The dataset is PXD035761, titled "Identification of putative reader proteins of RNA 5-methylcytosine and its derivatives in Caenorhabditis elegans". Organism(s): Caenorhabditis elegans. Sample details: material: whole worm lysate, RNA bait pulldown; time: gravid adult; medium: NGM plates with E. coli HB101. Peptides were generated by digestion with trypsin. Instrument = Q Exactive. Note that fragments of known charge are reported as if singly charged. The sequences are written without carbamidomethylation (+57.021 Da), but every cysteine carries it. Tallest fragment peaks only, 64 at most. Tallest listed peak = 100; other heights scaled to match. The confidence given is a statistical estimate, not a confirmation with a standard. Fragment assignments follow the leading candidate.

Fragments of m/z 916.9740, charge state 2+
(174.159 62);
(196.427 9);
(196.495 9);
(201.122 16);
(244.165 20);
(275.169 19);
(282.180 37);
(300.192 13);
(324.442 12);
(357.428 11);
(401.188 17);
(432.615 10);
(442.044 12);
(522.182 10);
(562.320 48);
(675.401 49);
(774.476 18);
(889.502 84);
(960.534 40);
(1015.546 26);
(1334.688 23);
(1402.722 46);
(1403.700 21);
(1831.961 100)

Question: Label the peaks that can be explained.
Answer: 275.169 is y2 | 562.320 is y5 | 675.401 is y6 | 774.476 is y7 | 889.502 is y8 | 960.534 is y9 | 1402.722 is y14 | 201.122 is b2 | 300.192 is b3 | 282.180 is b3-H2O

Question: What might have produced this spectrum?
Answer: ISVMGGEQAAN[Deamidated]VLSTVQK
Probability: 0.99

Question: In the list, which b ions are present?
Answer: b2 and b3.

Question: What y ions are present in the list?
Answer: y2, y5, y6, y7, y8, y9 and y14.

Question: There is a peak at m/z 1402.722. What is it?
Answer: The ion at m/z 1402.722 is y14, corresponding to the last 14 residues (GGEQAANVLSTVQK), charge 1+.